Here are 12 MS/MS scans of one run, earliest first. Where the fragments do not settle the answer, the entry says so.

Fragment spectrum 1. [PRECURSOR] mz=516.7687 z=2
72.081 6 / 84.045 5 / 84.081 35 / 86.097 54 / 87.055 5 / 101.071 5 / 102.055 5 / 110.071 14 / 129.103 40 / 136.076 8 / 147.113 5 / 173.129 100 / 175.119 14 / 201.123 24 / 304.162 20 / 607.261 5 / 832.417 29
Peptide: no reliable match

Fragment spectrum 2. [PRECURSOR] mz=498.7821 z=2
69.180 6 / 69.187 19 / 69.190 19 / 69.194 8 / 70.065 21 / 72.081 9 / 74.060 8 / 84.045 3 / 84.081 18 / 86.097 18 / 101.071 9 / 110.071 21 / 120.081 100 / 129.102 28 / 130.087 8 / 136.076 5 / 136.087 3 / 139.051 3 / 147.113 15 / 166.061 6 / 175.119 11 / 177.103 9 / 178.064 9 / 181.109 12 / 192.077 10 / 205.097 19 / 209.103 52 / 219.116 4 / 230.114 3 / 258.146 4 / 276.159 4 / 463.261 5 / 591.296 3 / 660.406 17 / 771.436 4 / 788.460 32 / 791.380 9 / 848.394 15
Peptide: unknown

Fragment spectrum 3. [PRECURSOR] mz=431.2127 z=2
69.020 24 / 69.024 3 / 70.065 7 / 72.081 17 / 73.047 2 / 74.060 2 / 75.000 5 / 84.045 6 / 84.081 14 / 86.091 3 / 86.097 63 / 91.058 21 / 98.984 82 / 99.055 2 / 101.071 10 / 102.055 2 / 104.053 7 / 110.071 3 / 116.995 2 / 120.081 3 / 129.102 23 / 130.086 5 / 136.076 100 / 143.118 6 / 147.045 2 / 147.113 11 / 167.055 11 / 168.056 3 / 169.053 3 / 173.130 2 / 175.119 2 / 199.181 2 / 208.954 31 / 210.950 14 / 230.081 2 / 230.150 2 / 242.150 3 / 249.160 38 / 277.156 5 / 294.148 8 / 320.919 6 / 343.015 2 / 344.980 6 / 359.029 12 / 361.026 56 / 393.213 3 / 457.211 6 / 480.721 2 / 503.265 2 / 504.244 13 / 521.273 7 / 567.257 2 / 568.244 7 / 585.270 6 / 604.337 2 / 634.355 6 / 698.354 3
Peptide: none found

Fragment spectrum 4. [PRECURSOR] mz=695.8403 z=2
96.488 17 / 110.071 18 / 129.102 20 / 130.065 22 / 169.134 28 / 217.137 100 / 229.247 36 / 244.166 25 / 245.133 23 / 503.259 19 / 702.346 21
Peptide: IMEAGDTAVC(cam)VPK - more likely than not
Fragment annotation: 129.10 is y1-H2O, 217.14 is a2, 244.17 is y2, 245.13 is b2, 503.26 is y4

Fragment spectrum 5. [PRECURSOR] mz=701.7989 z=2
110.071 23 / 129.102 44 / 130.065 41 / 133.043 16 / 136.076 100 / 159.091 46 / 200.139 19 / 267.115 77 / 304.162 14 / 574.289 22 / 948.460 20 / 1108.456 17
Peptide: MYC(cam)STWDQVGR - about even
Fragment annotation: 133.04 is immonium C(cam), 136.08 is immonium Y, 159.09 is immonium W, 267.12 is a2, 574.29 is y5, 948.46 is y8

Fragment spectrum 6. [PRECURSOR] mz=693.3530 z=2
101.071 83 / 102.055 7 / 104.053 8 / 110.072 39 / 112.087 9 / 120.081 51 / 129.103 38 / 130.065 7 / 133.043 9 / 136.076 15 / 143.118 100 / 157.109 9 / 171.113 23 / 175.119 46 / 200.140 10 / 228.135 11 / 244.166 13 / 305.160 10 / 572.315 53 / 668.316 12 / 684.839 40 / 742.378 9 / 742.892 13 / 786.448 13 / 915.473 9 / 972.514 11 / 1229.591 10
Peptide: no reliable match

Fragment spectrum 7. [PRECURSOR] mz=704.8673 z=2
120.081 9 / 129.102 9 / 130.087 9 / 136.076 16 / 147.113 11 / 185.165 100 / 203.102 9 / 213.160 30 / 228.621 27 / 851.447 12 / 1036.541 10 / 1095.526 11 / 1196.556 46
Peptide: LVTDETVEEFVK - more likely than not
Fragment annotation: 120.08 is immonium F, 129.10 is y1-H2O, 130.09 is y1-NH3, 147.11 is y1, 185.17 is a2, 213.16 is b2, 851.45 is y7, 1095.53 is y9, 1196.56 is y10

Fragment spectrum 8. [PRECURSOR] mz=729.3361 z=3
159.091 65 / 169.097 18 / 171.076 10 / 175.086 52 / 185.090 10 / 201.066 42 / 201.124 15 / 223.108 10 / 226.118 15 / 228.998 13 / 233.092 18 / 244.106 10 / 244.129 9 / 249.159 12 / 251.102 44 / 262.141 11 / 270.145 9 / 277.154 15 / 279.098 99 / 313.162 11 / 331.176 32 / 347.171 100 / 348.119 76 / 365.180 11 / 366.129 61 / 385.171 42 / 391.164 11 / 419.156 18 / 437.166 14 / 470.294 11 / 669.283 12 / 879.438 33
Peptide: unknown

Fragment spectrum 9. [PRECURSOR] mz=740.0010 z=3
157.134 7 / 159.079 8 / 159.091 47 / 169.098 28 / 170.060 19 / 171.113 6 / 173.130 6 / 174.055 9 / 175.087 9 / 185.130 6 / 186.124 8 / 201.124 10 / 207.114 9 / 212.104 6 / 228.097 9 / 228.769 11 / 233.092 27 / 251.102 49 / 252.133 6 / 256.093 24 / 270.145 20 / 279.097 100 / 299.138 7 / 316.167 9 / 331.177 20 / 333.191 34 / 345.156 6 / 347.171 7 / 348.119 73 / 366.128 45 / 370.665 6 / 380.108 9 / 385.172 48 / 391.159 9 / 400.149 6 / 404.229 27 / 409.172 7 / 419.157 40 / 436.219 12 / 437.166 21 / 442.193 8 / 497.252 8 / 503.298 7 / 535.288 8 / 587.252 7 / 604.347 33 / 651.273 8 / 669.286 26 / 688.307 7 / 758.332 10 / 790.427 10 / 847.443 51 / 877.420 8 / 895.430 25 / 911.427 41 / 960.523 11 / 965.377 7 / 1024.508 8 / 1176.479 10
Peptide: unknown

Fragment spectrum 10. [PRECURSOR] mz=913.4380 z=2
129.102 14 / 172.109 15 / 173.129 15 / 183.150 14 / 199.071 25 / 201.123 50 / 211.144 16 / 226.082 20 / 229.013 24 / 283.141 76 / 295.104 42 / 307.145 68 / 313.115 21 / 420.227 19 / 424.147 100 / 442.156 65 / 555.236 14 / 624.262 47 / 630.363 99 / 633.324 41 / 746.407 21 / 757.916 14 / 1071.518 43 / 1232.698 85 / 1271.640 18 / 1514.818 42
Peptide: none found

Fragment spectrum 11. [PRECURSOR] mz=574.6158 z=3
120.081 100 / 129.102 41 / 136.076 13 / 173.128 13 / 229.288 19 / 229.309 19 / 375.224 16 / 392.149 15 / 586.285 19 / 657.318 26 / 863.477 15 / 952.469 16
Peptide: GKDDAVALFDEWVEK - about even
Fragment annotation: 120.08 is immonium F, 129.10 is y1-H2O, 375.22 is y3, 586.29 is b6, 657.32 is b7

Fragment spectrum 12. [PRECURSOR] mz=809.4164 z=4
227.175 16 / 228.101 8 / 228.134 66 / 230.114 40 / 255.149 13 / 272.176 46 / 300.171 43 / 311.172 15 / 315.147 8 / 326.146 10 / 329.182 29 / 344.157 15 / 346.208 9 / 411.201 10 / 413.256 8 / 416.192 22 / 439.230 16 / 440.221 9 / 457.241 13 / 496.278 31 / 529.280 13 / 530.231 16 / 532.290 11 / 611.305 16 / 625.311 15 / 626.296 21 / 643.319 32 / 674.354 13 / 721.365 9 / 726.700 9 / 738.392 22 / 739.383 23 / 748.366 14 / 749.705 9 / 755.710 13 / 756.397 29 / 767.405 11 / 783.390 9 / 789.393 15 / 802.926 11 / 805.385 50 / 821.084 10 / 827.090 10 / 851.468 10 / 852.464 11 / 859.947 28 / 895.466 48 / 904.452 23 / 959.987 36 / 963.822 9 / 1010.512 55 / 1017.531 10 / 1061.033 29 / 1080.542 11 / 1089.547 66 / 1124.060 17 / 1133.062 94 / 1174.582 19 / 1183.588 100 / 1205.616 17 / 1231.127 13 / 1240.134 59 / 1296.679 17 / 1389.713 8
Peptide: not identified

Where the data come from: Sample source (organism): Caenorhabditis elegans. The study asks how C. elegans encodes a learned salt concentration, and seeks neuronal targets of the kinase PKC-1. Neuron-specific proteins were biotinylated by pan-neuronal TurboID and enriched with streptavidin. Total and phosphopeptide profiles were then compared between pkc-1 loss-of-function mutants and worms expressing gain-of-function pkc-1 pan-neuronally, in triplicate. Conditions of this sample: material: whole animals, neuronal proteins labelled by TurboID; genotype: pan-neuronal pkc-1(A160E) gain of function; pan-neuronal TurboID; time: young adult; extract: streptavidin-enriched proteins, total peptides. Cleaved with trypsin. For these measurements the instrument was Q Exactive HF and fragmentation was done by HCD.